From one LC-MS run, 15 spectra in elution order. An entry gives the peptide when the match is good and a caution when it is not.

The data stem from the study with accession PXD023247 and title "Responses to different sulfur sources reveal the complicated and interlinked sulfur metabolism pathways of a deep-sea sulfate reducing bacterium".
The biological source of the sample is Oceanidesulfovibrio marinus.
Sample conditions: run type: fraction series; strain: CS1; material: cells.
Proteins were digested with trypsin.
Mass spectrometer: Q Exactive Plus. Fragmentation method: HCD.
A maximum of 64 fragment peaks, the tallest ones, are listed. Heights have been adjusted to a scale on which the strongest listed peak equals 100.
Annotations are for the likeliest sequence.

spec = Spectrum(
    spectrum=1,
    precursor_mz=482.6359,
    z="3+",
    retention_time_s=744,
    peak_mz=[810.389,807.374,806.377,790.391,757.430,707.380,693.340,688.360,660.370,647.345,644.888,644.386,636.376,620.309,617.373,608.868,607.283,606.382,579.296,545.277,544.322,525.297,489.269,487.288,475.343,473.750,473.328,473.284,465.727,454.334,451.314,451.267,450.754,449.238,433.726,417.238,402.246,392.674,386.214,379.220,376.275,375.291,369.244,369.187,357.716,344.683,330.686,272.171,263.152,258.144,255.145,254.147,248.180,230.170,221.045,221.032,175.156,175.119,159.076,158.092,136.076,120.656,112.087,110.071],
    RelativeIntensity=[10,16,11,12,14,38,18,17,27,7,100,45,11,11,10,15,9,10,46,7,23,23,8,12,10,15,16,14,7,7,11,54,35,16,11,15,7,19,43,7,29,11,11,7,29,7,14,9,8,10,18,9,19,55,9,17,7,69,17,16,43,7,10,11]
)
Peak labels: 376.275 (y1 +K[TMT6plex]), 473.328 (y2 +P), 451.314 (y4++ +AK[TMT6plex]), 545.277 (b3 +[TMT6plex]-GEE), 487.288 (b5++ +AK[TMT6plex]), 230.170 (tag ion)
Matches:
#1 [TMT6plex]-GEEAK[TMT6plex]PK[TMT6plex] - 85%
Molecular formula: C56[13C]12H115N12[15N]3O18
Bond coverage: 3 of 6
Residues whose order the peaks leave open: G1-E3, A4-K5

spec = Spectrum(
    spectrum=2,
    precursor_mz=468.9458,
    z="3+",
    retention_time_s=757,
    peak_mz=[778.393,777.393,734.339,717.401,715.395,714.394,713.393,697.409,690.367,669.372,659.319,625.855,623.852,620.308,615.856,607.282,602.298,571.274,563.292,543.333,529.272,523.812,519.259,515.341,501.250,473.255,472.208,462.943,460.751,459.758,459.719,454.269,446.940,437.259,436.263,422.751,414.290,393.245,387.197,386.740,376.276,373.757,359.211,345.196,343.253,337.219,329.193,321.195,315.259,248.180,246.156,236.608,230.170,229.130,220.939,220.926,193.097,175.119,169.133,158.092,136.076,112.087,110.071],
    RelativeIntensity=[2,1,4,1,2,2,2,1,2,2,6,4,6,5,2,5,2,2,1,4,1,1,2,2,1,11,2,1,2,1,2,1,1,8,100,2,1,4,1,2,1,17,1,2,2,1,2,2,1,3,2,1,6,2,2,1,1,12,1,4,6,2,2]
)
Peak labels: 175.119 (y1 +R), 373.757 (y4++ +TLK[TMT6plex]), 523.812 (y8++), 359.211 (b1 +[TMT6plex]-E), 659.319 (b5), 615.856 (b8++ +TLK[TMT6plex]), 158.092 (y1-NH3), 462.943 (parent-H2O+++), 112.087 (immonium R-NH3), 230.170 (tag ion)
Matches:
#1 [TMT6plex]-EAGGDTLK[TMT6plex]R - 85%
Molecular formula: C54[13C]8H107N15[15N]2O19
Bond coverage: 3 of 8
Residues whose order the peaks leave open: A2-D5, T6-K8

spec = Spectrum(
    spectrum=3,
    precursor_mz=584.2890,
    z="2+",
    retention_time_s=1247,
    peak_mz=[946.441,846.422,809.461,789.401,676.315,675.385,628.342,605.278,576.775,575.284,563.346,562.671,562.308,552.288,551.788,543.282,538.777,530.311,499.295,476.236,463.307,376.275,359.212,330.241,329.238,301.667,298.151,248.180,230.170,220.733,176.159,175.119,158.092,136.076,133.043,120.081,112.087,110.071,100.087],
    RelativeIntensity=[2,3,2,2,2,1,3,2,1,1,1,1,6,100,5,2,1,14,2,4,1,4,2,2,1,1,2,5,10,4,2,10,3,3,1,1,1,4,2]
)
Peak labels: 175.119 (y1 +R), 476.236 (b2 +[TMT6plex]-MD), 605.278 (b3 +E), 676.315 (b4 +A), 789.401 (b5 +L), 846.422 (b6 +G), 158.092 (y1-NH3), 499.295 (y5-CH4SO), 628.342 (y6-CH4SO), 552.288 (parent-CH4SO++), 575.284 (parent-H2O++), 112.087 (immonium R-NH3), 230.170 (tag ion)
Matches:
#1 [TMT6plex]-MDEALGM[Oxidation]R - 90%
Molecular formula: C44[13C]4H83N12[15N]O16S2
Bond coverage: 6 of 7
Residues whose order the peaks leave open: M1-D2

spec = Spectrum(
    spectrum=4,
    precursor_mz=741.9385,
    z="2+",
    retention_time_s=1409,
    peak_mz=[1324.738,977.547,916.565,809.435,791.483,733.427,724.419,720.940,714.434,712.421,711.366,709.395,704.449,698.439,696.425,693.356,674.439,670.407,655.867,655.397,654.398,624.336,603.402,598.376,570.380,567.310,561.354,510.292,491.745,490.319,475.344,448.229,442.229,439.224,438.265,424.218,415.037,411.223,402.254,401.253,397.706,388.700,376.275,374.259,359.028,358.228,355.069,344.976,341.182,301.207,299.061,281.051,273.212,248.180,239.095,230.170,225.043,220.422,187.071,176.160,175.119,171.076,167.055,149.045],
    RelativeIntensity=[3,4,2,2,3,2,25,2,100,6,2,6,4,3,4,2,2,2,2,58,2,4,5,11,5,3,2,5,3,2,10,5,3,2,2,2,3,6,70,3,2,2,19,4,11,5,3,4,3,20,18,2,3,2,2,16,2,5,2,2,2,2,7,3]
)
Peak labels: 376.275 (y1 +K[TMT6plex]), 490.319 (y2 +N), 561.354 (y3 +A), 674.439 (y4 +L), 916.565 (y6 +LE), 301.207 (b1 +[TMT6plex]-A), 438.265 (b2 +H), 567.310 (b3 +E), 809.435 (b5 +LE), 273.212 (a1), 733.427 (parent-NH3++), 230.170 (tag ion)
Matches:
#1 [TMT6plex]-AHELELANK[TMT6plex] - 90%
Molecular formula: C60[13C]8H113N15[15N]2O19
Bond coverage: 7 of 8
Residues whose order the peaks leave open: L4-E5

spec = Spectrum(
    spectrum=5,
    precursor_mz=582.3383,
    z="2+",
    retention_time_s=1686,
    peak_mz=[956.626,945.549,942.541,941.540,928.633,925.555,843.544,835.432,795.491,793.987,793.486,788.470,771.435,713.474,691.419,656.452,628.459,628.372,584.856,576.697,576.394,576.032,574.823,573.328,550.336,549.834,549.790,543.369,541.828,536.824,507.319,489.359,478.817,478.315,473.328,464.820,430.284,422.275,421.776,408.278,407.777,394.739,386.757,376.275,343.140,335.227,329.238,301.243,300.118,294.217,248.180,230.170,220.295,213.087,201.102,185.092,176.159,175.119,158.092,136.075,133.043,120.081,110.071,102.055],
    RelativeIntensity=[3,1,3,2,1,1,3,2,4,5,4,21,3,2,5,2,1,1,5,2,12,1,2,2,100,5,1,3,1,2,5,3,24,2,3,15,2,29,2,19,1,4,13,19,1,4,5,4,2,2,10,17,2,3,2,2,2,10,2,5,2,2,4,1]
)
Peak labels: 175.119 (y1 +R), 835.432 (y7), 329.238 (b1 +[TMT6plex]-V), 430.284 (b2 +T), 543.369 (b3 +I), 656.452 (b4 +I), 713.474 (b5 +G), 158.092 (y1-NH3), 771.435 (y7-CH4SO), 925.555 (b7-CH4SO), 301.243 (a1), 628.459 (a4), 550.336 (parent-CH4SO++), 573.328 (parent-H2O++), 102.055 (immonium E), 230.170 (tag ion)
Matches:
#1 [TMT6plex]-VTIIGM[Oxidation]ER - 90%
Molecular formula: C47[13C]4H91N12[15N]O15S
Bond coverage: 6 of 7
Residues whose order the peaks leave open: M6-E7
Probable co-eluting peptide: [TMT6plex]-K[TMT6plex]ANALPDSIK[TMT6plex], charge 3, m/z 582.04; its peaks: 376.275 (y1), 489.359 (y2), 576.394 (y3), 691.419 (y4), 788.470 (y5), 843.544 (b4), 956.626 (b5)

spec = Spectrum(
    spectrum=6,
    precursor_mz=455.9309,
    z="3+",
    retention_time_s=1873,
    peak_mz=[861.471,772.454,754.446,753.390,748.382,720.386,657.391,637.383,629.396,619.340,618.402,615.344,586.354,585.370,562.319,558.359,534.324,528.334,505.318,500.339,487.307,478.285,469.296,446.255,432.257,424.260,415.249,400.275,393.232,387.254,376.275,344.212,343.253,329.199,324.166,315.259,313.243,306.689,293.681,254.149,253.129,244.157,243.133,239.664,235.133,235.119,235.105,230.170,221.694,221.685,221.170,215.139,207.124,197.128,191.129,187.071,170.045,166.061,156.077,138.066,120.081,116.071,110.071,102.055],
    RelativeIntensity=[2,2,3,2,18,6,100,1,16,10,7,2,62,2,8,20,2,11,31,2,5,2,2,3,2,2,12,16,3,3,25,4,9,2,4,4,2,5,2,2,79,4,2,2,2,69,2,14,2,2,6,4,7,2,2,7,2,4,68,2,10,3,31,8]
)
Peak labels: 376.275 (y1 +K[TMT6plex]), 505.318 (y2 +E), 618.402 (y3 +I), 344.212 (b1 +[TMT6plex]-N), 415.249 (b2 +A), 562.319 (b3 +F), 619.340 (b4 +G), 748.382 (b5 +E), 861.471 (b6 +I), 487.307 (y2-H2O), 244.157 (y2-H2O++), 387.254 (a2), 534.324 (a3), 720.386 (a5), 102.055 (immonium E), 120.081 (immonium F), 230.170 (tag ion)
Matches:
#1 [TMT6plex]-NAFGEIEK[TMT6plex] - 99%
Molecular formula: C56[13C]8H102N12[15N]2O18
Bond coverage: 7 of 7
Residues whose order the peaks leave open: none

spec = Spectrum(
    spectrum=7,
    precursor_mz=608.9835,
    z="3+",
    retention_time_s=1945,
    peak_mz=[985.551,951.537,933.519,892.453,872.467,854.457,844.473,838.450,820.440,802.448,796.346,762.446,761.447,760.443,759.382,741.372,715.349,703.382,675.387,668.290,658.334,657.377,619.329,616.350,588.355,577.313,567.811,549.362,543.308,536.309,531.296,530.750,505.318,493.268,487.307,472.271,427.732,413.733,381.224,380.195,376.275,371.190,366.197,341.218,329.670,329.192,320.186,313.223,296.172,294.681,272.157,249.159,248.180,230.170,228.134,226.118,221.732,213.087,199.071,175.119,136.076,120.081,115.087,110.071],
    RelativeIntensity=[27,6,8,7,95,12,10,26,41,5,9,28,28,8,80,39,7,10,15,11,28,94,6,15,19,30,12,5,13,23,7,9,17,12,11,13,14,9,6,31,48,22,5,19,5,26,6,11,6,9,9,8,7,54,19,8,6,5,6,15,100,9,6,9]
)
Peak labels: 175.119 (y1 +R), 892.453 (y7), 619.329 (b3 +[TMT6plex]-M[Oxidation]EI), 136.076 (immonium Y), 230.170 (tag ion)
Matches:
#1 [TMT6plex]-M[Oxidation]EIVTNPYDLQTR - 45%

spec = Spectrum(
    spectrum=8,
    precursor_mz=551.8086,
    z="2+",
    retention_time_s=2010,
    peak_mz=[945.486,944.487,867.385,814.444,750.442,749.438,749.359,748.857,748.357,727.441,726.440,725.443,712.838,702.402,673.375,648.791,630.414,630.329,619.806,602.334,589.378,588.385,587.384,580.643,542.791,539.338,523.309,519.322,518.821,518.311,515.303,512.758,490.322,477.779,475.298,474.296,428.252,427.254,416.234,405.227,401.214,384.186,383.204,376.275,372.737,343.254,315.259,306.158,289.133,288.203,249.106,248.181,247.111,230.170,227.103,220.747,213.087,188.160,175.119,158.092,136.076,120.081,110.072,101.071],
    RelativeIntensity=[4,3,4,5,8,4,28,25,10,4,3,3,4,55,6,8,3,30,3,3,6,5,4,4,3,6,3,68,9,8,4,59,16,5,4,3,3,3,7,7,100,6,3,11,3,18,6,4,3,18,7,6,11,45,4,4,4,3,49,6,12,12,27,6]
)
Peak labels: 175.119 (y1 +R), 401.214 (y3 +PE), 343.254 (b1 +[TMT6plex]-L), 490.322 (b2 +F), 702.402 (b4 +PD), 158.092 (y1-NH3), 383.204 (y3-H2O), 384.186 (y3-NH3), 315.259 (a1), 120.081 (immonium F), 230.170 (tag ion)
Matches:
#1 [TMT6plex]-LFPDPER - 95%
Molecular formula: C48[13C]4H80N11[15N]O14
Bond coverage: 4 of 6
Residues whose order the peaks leave open: P3-D4, P5-E6

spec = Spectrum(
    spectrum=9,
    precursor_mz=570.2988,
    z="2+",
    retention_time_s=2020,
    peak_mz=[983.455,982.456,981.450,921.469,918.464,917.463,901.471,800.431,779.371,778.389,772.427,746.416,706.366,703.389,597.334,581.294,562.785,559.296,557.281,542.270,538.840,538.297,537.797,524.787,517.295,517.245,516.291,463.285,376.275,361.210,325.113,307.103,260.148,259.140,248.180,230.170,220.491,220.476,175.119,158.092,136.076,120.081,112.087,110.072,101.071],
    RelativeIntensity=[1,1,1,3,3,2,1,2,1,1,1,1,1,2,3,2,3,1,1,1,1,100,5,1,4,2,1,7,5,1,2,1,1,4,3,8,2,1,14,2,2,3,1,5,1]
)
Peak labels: 175.119 (y1 +R), 559.296 (y4 +PWT), 706.366 (y5 +F), 581.294 (b3 +[TMT6plex]-GM[Oxidation]F), 158.092 (y1-NH3), 259.140 (y2-NH3), 542.270 (y4-NH3), 517.295 (b3-CH4SO), 800.431 (b5-CH4SO), 901.471 (b6-CH4SO), 538.297 (parent-CH4SO++), 112.087 (immonium R-NH3), 120.081 (immonium F), 230.170 (tag ion)
Matches:
#1 [TMT6plex]-GM[Oxidation]FPWTR - 90%
Molecular formula: C50[13C]4H79N12[15N]O12S
Bond coverage: 3 of 6
Residues whose order the peaks leave open: G1-M2, P4-T6

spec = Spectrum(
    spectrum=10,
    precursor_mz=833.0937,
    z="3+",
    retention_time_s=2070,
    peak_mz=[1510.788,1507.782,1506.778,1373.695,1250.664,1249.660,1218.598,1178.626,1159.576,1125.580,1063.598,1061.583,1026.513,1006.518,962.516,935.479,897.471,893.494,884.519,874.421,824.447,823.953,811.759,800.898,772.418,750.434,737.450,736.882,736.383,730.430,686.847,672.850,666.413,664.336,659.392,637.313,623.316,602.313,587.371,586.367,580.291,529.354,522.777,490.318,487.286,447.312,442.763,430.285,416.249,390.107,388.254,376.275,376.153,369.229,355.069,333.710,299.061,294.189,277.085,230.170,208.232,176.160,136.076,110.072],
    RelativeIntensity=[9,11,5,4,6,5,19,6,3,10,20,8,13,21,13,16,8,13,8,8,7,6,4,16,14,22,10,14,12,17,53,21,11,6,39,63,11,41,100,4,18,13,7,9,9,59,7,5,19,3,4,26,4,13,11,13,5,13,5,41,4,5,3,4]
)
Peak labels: 376.275 (y1 +K[TMT6plex]), 490.318 (y2 +N), 587.371 (y3 +P), 294.189 (y3++), 750.434 (y4 +Y), 897.471 (y5 +M[Oxidation]), 1026.513 (y6 +E), 1125.580 (y7 +V), 430.285 (b2 +[TMT6plex]-TV), 529.354 (b3 +V), 666.413 (b4 +H), 333.710 (b4++), 737.450 (b5 +A), 369.229 (b5++), 884.519 (b6 +F), 442.763 (b6++), 522.777 (b7++ +C[Carbamidomethyl]), 1159.576 (b8 +D), 580.291 (b8++), 637.313 (b9++ +N), 686.847 (b10++ +V), 736.383 (b11++ +V), 800.898 (b12++ +E), 874.421 (b13++ +M[Oxidation]), 962.516 (y6-CH4SO), 1061.583 (y7-CH4SO), 811.759 (parent-CH4SO+++), 277.085 (int(EM[Oxidation])), 376.153 (int(VEM[Oxidation])), 390.107 (int(C[Carbamidomethyl]DN)), 110.072 (immonium H), 136.076 (immonium Y), 230.170 (tag ion), 736.882 (b11++ isotope)
Matches:
#1 [TMT6plex]-TVVHAFC[Carbamidomethyl]DNVVEM[Oxidation]YPNK[TMT6plex] - 99%
Molecular formula: C105[13C]8H175N25[15N]2O32S2
Bond coverage: 15 of 16
Residues whose order the peaks leave open: T1-V2

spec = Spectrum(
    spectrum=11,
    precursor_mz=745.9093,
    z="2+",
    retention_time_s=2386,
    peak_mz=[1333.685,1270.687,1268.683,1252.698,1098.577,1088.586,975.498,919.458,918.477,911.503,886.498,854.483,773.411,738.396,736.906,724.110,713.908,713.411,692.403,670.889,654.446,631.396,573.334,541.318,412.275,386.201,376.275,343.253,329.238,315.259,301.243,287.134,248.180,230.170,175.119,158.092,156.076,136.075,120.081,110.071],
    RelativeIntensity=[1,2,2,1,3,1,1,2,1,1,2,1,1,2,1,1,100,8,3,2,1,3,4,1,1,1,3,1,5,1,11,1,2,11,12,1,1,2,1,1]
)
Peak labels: 175.119 (y1 +R), 573.334 (y5), 773.411 (y7 +AE), 886.498 (y8 +L), 329.238 (b1 +[TMT6plex]-V), 918.477 (b6), 975.498 (b7 +G), 1088.586 (b8 +L), 158.092 (y1-NH3), 287.134 (y2-NH3), 386.201 (y3-NH3), 1098.577 (y10-CH4SO), 412.275 (b2-CH4SO), 541.318 (b3-CH4SO), 854.483 (b6-CH4SO), 911.503 (b7-CH4SO), 1252.698 (b10-CH4SO), 301.243 (a1), 713.908 (parent-CH4SO++), 736.906 (parent-H2O++), 230.170 (tag ion)
Matches:
#1 [TMT6plex]-VM[Oxidation]ELAEGLVER - 99%
Molecular formula: C61[13C]4H112N15[15N]O21S
Bond coverage: 7 of 10
Residues whose order the peaks leave open: M2-E3, A5-E6, V9-E10

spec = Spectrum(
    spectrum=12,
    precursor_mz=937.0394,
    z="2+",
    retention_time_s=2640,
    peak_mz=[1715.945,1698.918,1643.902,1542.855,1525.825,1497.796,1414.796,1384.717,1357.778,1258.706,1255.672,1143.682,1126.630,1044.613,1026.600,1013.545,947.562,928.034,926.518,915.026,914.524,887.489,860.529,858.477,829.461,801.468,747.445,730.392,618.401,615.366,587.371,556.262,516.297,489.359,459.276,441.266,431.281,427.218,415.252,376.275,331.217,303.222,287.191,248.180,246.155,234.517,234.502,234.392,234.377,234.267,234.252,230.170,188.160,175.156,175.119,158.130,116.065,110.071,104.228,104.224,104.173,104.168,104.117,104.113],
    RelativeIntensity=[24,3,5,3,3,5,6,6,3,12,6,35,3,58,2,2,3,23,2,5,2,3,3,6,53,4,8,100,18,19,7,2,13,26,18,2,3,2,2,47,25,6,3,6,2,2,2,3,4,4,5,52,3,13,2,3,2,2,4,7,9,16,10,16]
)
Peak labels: 376.275 (y1 +K[TMT6plex]), 489.359 (y2 +L), 618.401 (y3 +E), 747.445 (y4 +E), 860.529 (y5 +L), 947.562 (y6 +S), 1044.613 (y7 +P), 1143.682 (y8 +V), 1258.706 (y9 +D), 1357.778 (y10 +V), 1414.796 (y11 +G), 1542.855 (y12 +Q), 331.217 (b1 +[TMT6plex]-T), 459.276 (b2 +Q), 516.297 (b3 +G), 615.366 (b4 +V), 730.392 (b5 +D), 829.461 (b6 +V), 926.518 (b7 +P), 1013.545 (b8 +S), 1126.630 (b9 +L), 1255.672 (b10 +E), 1384.717 (b11 +E), 1497.796 (b12 +L), 1026.600 (y7-H2O), 1525.825 (y12-NH3), 441.266 (b2-H2O), 303.222 (a1), 431.281 (a2), 587.371 (a4), 801.468 (a6), 928.034 (parent-H2O++), 427.218 (int(PSLE)), 556.262 (int(PSLEE)), 230.170 (tag ion)
Matches:
#1 [TMT6plex]-TQGVDVPSLEELK[TMT6plex] - 99%
Molecular formula: C77[13C]8H143N17[15N]2O27
Bond coverage: 12 of 12
Residues whose order the peaks leave open: none

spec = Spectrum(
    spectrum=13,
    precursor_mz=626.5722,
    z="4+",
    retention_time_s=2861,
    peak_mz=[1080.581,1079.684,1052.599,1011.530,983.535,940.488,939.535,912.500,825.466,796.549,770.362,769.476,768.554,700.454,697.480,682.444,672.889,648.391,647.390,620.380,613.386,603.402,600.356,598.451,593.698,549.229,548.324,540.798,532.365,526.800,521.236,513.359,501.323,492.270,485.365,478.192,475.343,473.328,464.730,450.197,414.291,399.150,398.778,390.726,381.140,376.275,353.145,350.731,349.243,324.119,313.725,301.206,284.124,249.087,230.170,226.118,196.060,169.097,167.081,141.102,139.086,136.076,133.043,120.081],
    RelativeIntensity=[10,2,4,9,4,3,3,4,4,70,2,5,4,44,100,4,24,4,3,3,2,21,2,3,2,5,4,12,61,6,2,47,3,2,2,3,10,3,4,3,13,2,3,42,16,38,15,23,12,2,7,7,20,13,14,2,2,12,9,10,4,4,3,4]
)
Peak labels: 770.362 (y6), 501.323 (b3 +[TMT6plex]-GTL), 648.391 (b4 +F), 473.328 (a3), 120.081 (immonium F), 133.043 (immonium C(cam)), 230.170 (tag ion)
Matches:
#1 [TMT6plex]-GTLFC[Carbamidomethyl]VDAIQSLGAAPM[Oxidation]DVHR - 60%

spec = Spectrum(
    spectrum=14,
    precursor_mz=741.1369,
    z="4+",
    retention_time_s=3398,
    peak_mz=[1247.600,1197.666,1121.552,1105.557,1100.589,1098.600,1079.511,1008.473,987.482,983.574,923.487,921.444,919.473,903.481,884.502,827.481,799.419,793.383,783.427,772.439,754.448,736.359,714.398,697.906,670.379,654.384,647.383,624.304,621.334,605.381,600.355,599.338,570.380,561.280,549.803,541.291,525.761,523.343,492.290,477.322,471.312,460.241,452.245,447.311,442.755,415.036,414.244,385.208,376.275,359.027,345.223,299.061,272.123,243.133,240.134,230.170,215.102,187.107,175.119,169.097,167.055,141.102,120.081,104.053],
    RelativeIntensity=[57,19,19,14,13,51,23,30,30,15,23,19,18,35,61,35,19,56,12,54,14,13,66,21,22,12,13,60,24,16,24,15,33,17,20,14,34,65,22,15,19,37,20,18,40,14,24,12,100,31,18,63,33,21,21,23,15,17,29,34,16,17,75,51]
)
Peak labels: 175.119 (y1 +R), 345.223 (y3 +AV), 621.334 (y5 +FE), 736.359 (y6 +D), 793.383 (y7 +G), 921.444 (y8 +Q), 1008.473 (y9 +S), 1079.511 (y10 +A), 1247.600 (y12 +PA), 624.304 (y12++), 471.312 (b2 +[TMT6plex]-QL), 600.355 (b3 +E), 714.398 (b4 +N), 827.481 (b5 +L), 884.502 (b6 +G), 983.574 (b7 +V), 1098.600 (b8 +D), 1197.666 (b9 +V), 240.134 (int(PAA)), 272.123 (int(GVD)), 385.208 (int(LGVD)), 120.081 (immonium F), 230.170 (tag ion)
Matches:
#1 [TMT6plex]-QLENLGVDVIEAGFPAASQGDFEAVR - 98%
Molecular formula: C128[13C]4H206N33[15N]O43
Bond coverage: 17 of 25
Residues whose order the peaks leave open: Q1-L2, I10-F14, P15-A16, F22-E23, A24-V25

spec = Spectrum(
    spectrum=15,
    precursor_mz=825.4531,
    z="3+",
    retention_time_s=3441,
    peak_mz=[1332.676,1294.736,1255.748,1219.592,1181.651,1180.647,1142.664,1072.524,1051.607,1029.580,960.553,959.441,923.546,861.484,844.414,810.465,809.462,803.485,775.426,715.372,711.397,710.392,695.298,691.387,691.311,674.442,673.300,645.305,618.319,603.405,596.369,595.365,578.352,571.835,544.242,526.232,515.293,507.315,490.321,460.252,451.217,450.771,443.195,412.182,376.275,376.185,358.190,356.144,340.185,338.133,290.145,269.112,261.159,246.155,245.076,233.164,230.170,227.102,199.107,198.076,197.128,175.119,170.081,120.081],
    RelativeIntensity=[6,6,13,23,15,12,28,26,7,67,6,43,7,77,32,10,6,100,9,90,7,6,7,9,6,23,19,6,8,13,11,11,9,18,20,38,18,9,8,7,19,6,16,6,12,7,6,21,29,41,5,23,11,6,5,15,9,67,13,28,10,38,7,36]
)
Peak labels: 175.119 (y1 +R), 290.145 (y2 +D), 460.252 (y4 +GL), 618.319 (y6 +GT), 715.372 (y7 +P), 358.190 (y7++), 844.414 (y8 +E), 959.441 (y9 +D), 1072.524 (y10 +L), 1219.592 (y11 +F), 1332.676 (y12 +L), 490.321 (b2 +[TMT6plex]-LF), 603.405 (b3 +L), 674.442 (b4 +A), 803.485 (b5 +E), 1029.580 (b7 +PE), 1142.664 (b8 +L), 1255.748 (b9 +L), 199.107 (int(EP-CO)), 227.102 (int(EP)), 233.164 (int(FL-CO)), 245.076 (int(DE)), 261.159 (int(FL)), 338.133 (int(EPE-H2O)), 340.185 (int(PEL)), 356.144 (int(EPE)), 376.185 (int(FLD)), 120.081 (immonium F), 230.170 (tag ion)
Matches:
#1 [TMT6plex]-LFLAEPELLFLDEPGTGLDR - 99%
Molecular formula: C112[13C]4H181N24[15N]O34
Bond coverage: 15 of 19
Residues whose order the peaks leave open: L1-F2, P6-E7, G15-T16, G17-L18